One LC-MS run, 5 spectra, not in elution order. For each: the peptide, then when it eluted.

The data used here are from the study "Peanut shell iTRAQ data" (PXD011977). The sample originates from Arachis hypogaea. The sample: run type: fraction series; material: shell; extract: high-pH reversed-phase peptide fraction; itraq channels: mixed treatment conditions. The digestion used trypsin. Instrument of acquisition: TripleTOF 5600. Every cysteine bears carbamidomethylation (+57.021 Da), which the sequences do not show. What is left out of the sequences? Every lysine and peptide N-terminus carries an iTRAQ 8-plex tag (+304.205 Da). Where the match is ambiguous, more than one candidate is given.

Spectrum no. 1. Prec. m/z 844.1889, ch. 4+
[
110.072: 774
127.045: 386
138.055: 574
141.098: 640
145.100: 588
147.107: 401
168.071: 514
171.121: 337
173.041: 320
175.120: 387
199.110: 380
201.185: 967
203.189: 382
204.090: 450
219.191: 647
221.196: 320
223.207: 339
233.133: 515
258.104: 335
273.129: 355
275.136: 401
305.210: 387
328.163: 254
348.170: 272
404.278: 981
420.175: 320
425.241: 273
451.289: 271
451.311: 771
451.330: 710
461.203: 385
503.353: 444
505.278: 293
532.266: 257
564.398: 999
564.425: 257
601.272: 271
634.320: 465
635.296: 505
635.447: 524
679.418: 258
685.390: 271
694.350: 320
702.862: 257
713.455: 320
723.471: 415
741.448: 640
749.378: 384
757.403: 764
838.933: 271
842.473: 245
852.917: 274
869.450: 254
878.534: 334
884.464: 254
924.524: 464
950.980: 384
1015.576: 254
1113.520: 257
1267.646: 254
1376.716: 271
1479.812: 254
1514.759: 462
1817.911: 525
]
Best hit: VVTHHHHDHHYITPTFDASDSALK (0.99)
Peak labels:
564.398,y2
404.278,b1
110.072,immonium H
451.311,y1
741.448,b4
1817.911,b12
635.447,y3
634.320,b8^2
924.524,y6
503.353,b2
305.210,whole tag
950.980,b13-18^2
713.455,a4
852.917,b11^2
702.862,b9^2
1015.576,b6
1267.646,b8
Retention time: 9.4 min

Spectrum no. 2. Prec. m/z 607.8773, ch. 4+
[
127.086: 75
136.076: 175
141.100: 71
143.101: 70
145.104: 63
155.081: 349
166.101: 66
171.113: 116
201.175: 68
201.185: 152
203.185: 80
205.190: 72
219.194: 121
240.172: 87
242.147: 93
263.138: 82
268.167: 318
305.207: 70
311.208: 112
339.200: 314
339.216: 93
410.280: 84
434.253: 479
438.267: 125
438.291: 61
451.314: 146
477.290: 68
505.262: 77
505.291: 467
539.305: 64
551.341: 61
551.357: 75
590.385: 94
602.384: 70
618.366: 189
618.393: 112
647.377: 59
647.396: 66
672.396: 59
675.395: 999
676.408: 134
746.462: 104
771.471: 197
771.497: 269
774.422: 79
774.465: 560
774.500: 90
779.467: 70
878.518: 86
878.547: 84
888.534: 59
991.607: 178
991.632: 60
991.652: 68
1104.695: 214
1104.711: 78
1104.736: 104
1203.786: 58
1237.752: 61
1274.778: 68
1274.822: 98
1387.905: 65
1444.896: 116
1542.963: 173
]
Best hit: EAIGVIPGLAVILVGDRK (0.99)
Peak labels:
675.395,b4
774.465,b5
434.253,b1
505.291,b2
155.081,internal-PG
268.167,internal-IPG
339.200,internal-PGLA
771.497,y12^2
618.366,b3
451.314,y1
171.113,internal-IG
1444.896,y11
1274.822,y9
590.385,a3
878.547,y5
1104.711,y7
127.086,internal-PG-28
551.357,internal-PGLAVI
779.467,y4
602.384,y8^2
477.290,a2
1387.905,y10
991.632,y6
1203.786,y8
Retention time: 51.5 min

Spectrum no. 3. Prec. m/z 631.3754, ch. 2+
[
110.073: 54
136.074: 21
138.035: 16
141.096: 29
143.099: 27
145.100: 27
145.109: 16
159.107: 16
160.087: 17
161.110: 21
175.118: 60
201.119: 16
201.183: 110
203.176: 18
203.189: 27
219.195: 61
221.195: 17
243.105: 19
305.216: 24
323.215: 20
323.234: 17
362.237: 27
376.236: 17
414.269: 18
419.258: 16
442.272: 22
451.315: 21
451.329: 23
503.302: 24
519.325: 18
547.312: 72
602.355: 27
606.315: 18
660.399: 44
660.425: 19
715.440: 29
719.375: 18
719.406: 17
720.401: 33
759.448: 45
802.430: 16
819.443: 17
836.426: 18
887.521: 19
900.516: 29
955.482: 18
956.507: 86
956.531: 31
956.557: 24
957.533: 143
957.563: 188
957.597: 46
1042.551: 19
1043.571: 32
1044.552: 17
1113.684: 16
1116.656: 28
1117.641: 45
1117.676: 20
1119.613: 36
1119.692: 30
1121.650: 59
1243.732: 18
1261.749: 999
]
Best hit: GGQIVQSIR (0.99)
Peak labels:
1261.749,precursor
957.533,b7-17
547.312,b3
175.118,y1
660.399,b4
900.516,y8
715.440,y6
602.355,y5
362.237,b1
956.557,b7-18
503.302,y4
887.521,b6
519.325,a3
419.258,b2
Retention time: 10.4 min

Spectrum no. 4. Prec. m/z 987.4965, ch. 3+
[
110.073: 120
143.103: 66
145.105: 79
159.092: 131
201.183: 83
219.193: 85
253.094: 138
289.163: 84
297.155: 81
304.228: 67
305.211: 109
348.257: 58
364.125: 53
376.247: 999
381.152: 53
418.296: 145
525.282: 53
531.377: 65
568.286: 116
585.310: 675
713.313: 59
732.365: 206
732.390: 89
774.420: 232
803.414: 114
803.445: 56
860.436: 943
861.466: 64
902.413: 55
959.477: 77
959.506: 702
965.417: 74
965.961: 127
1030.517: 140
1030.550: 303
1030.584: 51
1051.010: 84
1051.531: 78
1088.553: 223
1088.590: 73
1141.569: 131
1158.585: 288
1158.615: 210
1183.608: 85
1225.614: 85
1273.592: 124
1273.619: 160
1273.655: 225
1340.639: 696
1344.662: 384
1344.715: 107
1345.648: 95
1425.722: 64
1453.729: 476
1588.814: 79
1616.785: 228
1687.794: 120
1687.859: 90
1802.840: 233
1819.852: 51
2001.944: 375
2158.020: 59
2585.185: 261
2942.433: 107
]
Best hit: APETAWQHDLYADQAVGAFPAQGGR (0.99)
Peak labels:
376.247,b1
860.436,y9
959.506,y10
1340.639,b9
585.310,y6
1453.729,b10
1344.662,y14
2001.944,b15
1030.550,y11
2585.185,y24
1802.840,b13
774.420,b5
1616.785,b11
1088.553,b7
1158.615,y12
1273.619,y13
253.094,internal-HD
1141.569,y12-17
159.092,immonium W
965.961,b14^2
110.073,immonium H
568.286,y6-17
803.414,y8
305.211,whole tag
1687.859,b12
732.390,y7
1225.614,b8
289.163,y3
1051.010,b16^2
297.155,internal-PAQ
2158.020,b17
348.257,a1
381.152,internal-QHD
Retention time: 28.4 min

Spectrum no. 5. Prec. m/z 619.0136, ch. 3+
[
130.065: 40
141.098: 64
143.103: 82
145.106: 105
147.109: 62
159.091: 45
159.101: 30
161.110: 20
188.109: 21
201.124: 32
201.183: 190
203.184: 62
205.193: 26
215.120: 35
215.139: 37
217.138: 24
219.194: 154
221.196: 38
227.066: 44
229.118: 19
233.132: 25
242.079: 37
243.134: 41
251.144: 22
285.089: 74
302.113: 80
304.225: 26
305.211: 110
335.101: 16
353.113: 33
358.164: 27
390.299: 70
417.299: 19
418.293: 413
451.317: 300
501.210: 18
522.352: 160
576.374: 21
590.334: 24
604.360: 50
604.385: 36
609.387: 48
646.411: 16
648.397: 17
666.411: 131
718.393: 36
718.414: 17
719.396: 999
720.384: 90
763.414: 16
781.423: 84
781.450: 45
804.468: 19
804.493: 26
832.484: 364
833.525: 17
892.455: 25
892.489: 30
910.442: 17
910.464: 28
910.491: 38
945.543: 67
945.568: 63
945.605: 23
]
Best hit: IWDILEDGSAK (0.99)
Peak labels:
719.396,b3
418.293,b1
832.484,b4
451.317,y1
522.352,y2
666.411,y4
305.211,whole tag
781.423,y5
302.113,internal-WD
390.299,a1
945.568,b5
609.387,y3
159.091,immonium W
243.134,internal-LE
910.491,y6
215.139,internal-LE-28
604.385,b2
201.124,internal-DI-28
804.493,a4
892.455,y6-18
576.374,a2
229.118,internal-DI
648.397,y4-18
763.414,y5-18
Retention time: 48.2 min